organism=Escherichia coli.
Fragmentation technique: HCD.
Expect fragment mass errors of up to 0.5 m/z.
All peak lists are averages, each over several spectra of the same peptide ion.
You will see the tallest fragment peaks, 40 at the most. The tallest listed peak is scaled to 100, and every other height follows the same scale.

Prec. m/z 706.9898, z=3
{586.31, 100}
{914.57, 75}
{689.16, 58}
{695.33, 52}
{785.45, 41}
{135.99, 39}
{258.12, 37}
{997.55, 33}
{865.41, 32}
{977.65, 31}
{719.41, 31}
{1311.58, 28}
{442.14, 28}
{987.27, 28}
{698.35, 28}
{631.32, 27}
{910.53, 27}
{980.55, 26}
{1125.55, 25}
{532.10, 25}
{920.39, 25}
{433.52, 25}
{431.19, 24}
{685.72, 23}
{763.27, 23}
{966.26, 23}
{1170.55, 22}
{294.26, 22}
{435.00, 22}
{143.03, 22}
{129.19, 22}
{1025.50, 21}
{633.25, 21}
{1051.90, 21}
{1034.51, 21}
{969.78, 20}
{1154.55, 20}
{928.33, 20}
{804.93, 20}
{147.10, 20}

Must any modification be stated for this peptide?
Yes. On the peptide: cyclisation to pyroglutamate on Q1 and oxidation on M18.

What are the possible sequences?
1) Q(-17.03)TLGQHDFSAGEGLYTHM(+15.99)K (99%)

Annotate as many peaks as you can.
695.33 (y5), 785.45 (b15-18^2), 135.99 (Y immonium), 997.55 (b9), 865.41 (y7), 1311.58 (b13), 987.27 (b18^2), 631.32 (b6-17), 910.53 (b8), 1125.55 (b11), 433.52 (y7^2), 431.19 (y3), 763.27 (b7), 294.26 (y2), 129.19 (y1-18), 1034.51 (y9-17), 804.93 (y14^2), 147.10 (y1)

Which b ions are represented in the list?
b7, b8, b9, b11, b13 and b18.

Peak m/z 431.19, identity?
The signal at m/z 431.19 is annotated y3: the last 3 residues (HMK), charge 1+.

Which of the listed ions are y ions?
y1, y2, y3, y5, y7 and y14.

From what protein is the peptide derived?
Aspartate--ammonia ligase (asnA, P00963), residues 79 to 97.